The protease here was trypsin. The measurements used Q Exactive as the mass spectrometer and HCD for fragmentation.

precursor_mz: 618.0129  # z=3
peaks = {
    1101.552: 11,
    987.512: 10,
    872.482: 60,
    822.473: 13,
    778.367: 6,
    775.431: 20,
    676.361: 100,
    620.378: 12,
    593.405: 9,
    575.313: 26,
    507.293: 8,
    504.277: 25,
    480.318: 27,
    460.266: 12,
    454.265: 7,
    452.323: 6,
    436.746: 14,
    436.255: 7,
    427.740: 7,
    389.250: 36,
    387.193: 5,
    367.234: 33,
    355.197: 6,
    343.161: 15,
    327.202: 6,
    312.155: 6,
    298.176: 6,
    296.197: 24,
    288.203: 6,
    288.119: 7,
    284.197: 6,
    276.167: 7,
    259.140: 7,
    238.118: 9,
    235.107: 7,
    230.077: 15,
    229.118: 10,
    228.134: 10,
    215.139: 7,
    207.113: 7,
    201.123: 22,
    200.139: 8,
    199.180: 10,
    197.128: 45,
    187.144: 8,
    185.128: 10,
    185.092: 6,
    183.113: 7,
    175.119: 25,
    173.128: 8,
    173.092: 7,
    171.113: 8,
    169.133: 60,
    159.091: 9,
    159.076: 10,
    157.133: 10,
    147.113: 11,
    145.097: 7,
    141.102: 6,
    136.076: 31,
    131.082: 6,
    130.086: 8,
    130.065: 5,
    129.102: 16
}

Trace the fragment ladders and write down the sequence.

The precursor ion (m/z 618.0129, charge 3+) has a neutral mass of 1851.017 Da.

y ions in order from the C-terminus, measured from water plus a proton (19.018):
y1 175.119: +156.101 = R
y2 276.167: +101.048 = T
y3 389.250: +113.083 = L/I
y4 504.277: +115.027 = D
y5 575.313: +71.036 = A
y6 676.361: +101.048 = T
y7 775.431: +99.070 = V
y8 872.482: +97.051 = P
y9 987.512: +115.030 = D
y10 1101.552: +114.040 = N
Final y -> MH+: 750.47 = a gap, not read here

In the b series, reading runs from the N-terminus and begins at a proton (1.007):
b2 159.076: +158.069 = a gap (could be A + S, or G + T, in either order)
b4 355.197: +196.121 = a gap (could be P + V, in either order)
b5 454.265: +99.068 = V

Given the precursor mass, the b ion at 454.265 and the y ion at 1101.552 break bonds that are 297.21 apart: a gap, not read here

Reading, N- to C-terminus: [158.069 Da][196.121 Da]V[297.21 Da]NDPVTADLTR (unresolved stretches are given as masses). L stands for leucine or isoleucine, which have the same mass.

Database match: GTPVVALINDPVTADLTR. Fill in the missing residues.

158.069 Da is GT, whose residues add up to 158.069.
196.121 Da is PV, whose residues add up to 196.121.
297.21 Da is ALI, whose residues add up to 297.205.
The peptide's calculated mass is 1851.010 Da.

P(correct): 99%
Peak annotations:
  676.361 y6
  872.482 y8
  169.133 int. PV-CO
  197.128 int. PV
  389.250 y3
  367.234 int. PVVA
  480.318 int. PVVAL
  575.313 y5
  175.119 y1
  504.277 y4
  296.197 int. PVV
  201.123 int. VT
  775.431 y7
  230.077 int. ND
  343.161 int. IND
  436.746 y8 2+
  620.378 b7-H2O
  1101.552 y10
  157.133 int. AL-CO
  987.512 y9
  228.134 a3
  229.118 int. DL
  185.128 int. AL
  159.076 b2
  593.405 int. PVVALI
  238.118 b3-H2O
  173.128 int. VT-CO
  187.144 int. LT-CO
  507.293 b6-H2O
  171.113 int. VA
  427.740 y8-H2O 2+
  183.113 int. VT-H2O
  288.119 int. TAD
  259.140 y2-NH3
  215.139 int. LT
  436.255 b5-H2O
  173.092 int. TA
  276.167 y2
  145.097 int. TA-CO
  454.265 b5
  284.197 int. VAL
  312.155 int. DPV
  298.176 int. TPV
  355.197 b4
  327.202 a4
  131.082 a2